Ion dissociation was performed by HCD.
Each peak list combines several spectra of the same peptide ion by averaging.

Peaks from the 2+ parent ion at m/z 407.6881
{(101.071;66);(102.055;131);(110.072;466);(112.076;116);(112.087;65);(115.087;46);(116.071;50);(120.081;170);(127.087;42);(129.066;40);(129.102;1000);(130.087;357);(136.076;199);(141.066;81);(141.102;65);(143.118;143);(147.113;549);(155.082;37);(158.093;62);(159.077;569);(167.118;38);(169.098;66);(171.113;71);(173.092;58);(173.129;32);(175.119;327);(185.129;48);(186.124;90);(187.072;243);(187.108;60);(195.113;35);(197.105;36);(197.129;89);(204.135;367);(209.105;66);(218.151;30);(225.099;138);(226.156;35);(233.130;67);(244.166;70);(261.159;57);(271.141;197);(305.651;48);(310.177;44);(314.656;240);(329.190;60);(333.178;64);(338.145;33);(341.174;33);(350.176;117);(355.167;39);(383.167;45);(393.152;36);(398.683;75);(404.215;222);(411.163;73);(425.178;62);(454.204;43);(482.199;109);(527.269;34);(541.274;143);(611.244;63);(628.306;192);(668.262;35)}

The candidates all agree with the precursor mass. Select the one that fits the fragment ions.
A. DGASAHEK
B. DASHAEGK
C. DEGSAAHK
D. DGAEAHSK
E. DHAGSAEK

Answer: B

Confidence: confident, 99%
Peaks accounted for: immonium E 102.055, immonium H 110.072, y1-H2O+ 129.102, y1-NH3+ 130.087, y1+ 147.113, a2+ 159.077, y2-H2O+ 186.124, b2+ 187.072, y2-NH3+ 187.108, int(SH-CO) 197.105, y2+ 204.135, int(HA) 209.105, int(SH) 225.099, y5++ 271.141, y6-H2O++ 305.651, y6++ 314.656, y3+ 333.178, int(HAE) 338.145, y7-H2O++ 341.174, y7++ 350.176, a4+ 383.167, b4-H2O+ 393.152, p-H2O++ 398.683, y4+ 404.215, b4+ 411.163, int(SHAE) 425.178, a5+ 454.204, b5+ 482.199, y5+ 541.274, b6+ 611.244, y6+ 628.306, b7+ 668.262